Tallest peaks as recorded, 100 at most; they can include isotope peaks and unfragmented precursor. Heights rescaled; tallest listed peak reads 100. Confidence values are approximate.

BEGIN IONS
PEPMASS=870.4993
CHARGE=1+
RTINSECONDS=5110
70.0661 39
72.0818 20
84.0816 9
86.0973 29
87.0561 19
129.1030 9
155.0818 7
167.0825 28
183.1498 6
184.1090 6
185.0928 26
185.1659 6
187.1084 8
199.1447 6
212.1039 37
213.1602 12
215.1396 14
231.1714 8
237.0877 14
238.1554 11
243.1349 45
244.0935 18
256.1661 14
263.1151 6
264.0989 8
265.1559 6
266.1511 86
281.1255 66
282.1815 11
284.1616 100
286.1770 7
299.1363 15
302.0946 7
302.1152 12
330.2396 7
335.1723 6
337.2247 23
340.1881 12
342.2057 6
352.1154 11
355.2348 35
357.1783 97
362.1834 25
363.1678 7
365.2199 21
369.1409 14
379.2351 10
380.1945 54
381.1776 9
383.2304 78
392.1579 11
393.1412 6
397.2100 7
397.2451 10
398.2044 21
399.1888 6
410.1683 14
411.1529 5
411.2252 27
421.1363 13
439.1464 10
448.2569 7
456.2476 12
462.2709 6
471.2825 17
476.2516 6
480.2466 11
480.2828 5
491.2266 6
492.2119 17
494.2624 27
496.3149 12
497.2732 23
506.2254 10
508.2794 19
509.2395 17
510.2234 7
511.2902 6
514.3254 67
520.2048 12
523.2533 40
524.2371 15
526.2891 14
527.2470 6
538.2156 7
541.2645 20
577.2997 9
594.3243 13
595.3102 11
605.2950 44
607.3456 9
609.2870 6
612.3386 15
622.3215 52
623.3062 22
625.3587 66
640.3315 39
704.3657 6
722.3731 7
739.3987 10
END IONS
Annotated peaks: 284.1616 (int(PSV)) | 357.1783 (b(3)) | 266.1511 (int(PSV-H2O)) | 383.2304 (int(PSVV)) | 514.3254 (y(5)) | 281.1255 (int(NPS-H2O)) | 622.3215 (b(6)-H2O) | 243.1349 (b(2)) | 523.2533 (b(5)-H2O) | 70.0661 (imm P) | 640.3315 (b(6)) | 86.0973 (imm L/I) | 623.3062 (b(6)-NH3) | 398.2044 (int(NPSV)) | 541.2645 (b(5)) | 72.0818 (imm V) | 87.0561 (imm N) | 524.2371 (b(5)-NH3) | 612.3386 (a(6)) | 299.1363 (int(NPS)) | 215.1396 (a(2)) | 496.3149 (y(5)-H2O) | 213.1602 (y(2)-H2O) | 739.3987 (b(7)) | 231.1714 (y(2)) | 330.2396 (y(3)) | 722.3731 (b(7)-NH3) | 286.1770 (int(SVV))
Best hit: LENPSVVL
Confidence: near certain, 99%
PTMs: none; Formula: C39H67N9O13; Precursor error: +7.1 ppm; Matched intensity: 49%; Organism: Homo sapiens; Measured neutral mass: 869.492 Da

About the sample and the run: Sample from Homo sapiens. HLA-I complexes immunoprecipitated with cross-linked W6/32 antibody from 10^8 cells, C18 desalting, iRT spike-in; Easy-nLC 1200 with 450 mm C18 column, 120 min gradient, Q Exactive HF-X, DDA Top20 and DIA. The analysis was done without digesting the sample with a protease. Fragmentation mode: HCD.